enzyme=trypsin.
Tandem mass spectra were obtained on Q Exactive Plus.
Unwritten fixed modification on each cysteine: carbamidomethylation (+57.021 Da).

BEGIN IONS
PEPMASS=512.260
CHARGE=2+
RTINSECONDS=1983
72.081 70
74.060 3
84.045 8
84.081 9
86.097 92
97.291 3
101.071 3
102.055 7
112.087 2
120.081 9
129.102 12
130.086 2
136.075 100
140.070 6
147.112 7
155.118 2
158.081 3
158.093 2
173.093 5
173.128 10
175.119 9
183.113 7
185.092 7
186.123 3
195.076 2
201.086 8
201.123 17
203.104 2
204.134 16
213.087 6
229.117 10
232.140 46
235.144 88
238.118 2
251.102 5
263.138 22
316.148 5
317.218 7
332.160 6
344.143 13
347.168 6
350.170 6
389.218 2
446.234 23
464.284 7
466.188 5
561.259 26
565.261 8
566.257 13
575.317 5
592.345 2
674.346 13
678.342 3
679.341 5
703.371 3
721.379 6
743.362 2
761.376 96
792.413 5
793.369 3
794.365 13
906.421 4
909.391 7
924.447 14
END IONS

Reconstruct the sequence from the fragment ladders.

A neutral mass of 1022.505 Da follows from the precursor at m/z 512.260 with charge 2+.

Reading from the C-terminal end, the y series starts at water plus a proton (19.018):
y1 175.119: +156.101 = R
y2 232.140: +57.021 = G
y3 347.168: +115.028 = D
y4 446.234: +99.066 = V
y5 561.259: +115.025 = D
y6 674.346: +113.087 = L/I
y7 761.376: +87.030 = S
y8 924.447: +163.071 = Y
Step from the last y ion to MH+: 99.07 = V

The b-ion series, read from the N-terminus, with a start of 1.007 (one proton):
b2 263.138: +262.131 = possibly V + Y (order not shown)
b3 350.170: +87.032 = S

So the match is VYSLDVDGR, and its mass works out to 1022.503 Da. Telling L from I takes more than these masses.

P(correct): 99%
Peak assignments: 175.119: y1+ | 232.140: y2+ | 347.168: y3+ | 446.234: y4+ | 561.259: y5+ | 674.346: y6+ | 761.376: y7+ | 924.447: y8+ | 263.138: b2+ | 350.170: b3+ | 158.093: y1-NH3+ | 743.362: y7-H2O+ | 906.421: y8-H2O+ | 332.160: b3-H2O+ | 235.144: a2+ | 173.128: SL-CO internal | 183.113: SL-H2O internal | 201.123: SL internal | 229.117: LD internal | 251.102: YS internal | 316.148: SLD internal | 72.081: imm(V) | 86.097: imm(L/I) | 112.087: imm(R-NH3) | 136.075: imm(Y)